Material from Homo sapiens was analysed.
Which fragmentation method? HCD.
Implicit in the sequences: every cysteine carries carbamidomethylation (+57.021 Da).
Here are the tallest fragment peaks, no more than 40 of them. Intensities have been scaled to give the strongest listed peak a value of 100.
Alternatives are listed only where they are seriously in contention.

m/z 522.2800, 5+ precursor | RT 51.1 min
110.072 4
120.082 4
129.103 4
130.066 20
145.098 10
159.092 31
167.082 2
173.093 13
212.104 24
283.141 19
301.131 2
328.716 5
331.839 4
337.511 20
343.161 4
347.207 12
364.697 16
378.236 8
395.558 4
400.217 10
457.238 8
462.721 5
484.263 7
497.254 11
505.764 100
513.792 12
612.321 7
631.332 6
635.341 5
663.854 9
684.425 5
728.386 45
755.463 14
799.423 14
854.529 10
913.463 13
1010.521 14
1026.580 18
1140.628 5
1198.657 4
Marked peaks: H immonium 110.07, F immonium 120.08, a2 145.10, W immonium 159.09, b2 173.09, PN internal 212.10, PNA internal 283.14, WGG internal 301.13, y9^3 337.51, AVGD internal 343.16, y3 347.21, y6^2 364.70, y7^2 400.22, y8^2 457.24, y4 484.26, y9-17^2 497.25, y9^2 505.76, y12^2 612.32, y5 631.33, PALRFV internal 684.43, y6 728.39, y7 799.42, y8 913.46, y9 1010.52, b12 1198.66
Proposed peptides:
1. ATPALRFVAVGDWGGVPNAPFHTAR (90%)
Elemental formula: C120H179N35O31 | Calculated mass: 2606.3506 Da | Bonds covered: 10 of 24 | From protein: Tartrate-resistant acid phosphatase type 5 (ACP5, P13686) | Residues: 22-46